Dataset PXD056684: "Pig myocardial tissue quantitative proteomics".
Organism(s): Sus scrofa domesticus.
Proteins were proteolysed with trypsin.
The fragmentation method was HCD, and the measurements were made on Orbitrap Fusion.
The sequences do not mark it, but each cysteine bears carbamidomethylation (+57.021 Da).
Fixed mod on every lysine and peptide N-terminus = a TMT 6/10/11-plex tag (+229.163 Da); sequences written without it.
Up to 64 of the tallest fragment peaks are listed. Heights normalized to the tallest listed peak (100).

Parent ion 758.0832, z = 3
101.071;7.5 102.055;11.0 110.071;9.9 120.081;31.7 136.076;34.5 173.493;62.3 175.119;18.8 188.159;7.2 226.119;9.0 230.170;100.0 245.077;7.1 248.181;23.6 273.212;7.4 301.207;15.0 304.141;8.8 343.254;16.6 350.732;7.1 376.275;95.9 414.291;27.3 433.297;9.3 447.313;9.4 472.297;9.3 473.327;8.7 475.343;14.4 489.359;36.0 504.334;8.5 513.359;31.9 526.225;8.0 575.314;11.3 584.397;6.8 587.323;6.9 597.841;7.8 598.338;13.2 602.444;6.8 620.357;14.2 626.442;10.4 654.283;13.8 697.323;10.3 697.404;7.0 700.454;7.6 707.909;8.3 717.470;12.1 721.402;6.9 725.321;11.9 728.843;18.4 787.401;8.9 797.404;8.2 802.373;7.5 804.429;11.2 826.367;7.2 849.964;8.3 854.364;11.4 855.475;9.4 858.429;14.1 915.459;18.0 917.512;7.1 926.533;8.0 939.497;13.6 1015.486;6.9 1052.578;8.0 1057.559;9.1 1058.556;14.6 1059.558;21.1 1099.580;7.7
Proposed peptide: FGSFEIFKPADELTGR
How sure: 90%
Modified residues: only the fixed ones
Elemental formula: C100[13C]8H164N22[15N]2O29
Calculated monoisotopic mass: 2271.2305 Da
Matched intensity: 22%
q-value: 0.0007
Precursor neutral mass: 2271.228 Da
Order taken from the database: F1-E5, I6-F7, P9-D11, E12-G15
Peak identities:
| m/z | ion |
|---|---|
| 175.119 | y1 |
| 575.314 | y5 |
| 858.429 | y8 |
| 797.404 | b5 |
| 1057.559 | b7 |
| 707.909 | b8(2+) |
| 939.497 | y15-18(2+) |
| 102.055 | immonium E |
| 120.081 | immonium F |
| 230.170 | cleaved tag |